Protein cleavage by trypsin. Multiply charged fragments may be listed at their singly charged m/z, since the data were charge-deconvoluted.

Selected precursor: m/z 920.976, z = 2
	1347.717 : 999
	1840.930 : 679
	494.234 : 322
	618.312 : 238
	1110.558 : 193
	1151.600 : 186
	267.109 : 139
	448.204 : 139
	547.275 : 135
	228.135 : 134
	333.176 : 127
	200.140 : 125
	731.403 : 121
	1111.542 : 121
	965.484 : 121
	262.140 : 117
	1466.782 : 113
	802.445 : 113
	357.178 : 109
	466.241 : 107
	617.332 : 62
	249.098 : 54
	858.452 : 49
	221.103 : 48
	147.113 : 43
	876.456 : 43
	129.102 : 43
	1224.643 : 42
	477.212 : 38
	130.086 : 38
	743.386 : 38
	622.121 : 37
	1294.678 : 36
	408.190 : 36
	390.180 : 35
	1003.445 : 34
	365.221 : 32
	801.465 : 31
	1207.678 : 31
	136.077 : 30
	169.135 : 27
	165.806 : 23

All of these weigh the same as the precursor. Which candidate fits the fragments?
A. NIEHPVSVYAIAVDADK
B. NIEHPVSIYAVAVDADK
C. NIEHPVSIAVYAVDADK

NIEHPVSVYAIAVDADK, labeled A. Matched b and y ions by option: 17 for A, 12 for B and 12 for C.

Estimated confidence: near certain, 99%
Assignments: 129.102: y1-H2O+ | 130.086: y1-NH3+ | 136.077: immonium Y | 147.113: y1+ | 200.140: a2+ | 228.135: b2+ | 249.098: internal EH-H2O | 262.140: y2+ | 267.109: internal EH | 333.176: y3+ | 357.178: b3+ | 448.204: y4+ | 466.241: a4+ | 477.212: b4-NH3+ | 494.234: b4+ | 547.275: y5+ | 617.332: y12-NH3++ | 618.312: y6+ | 731.403: y7+ | 802.445: y8+ | 858.452: b8-H2O+ | 876.456: b8+ | 965.484: y9+ | 1110.558: b10+ | 1151.600: y11+ | 1294.678: b12+ | 1347.717: y13+ | 1466.782: y14-H2O+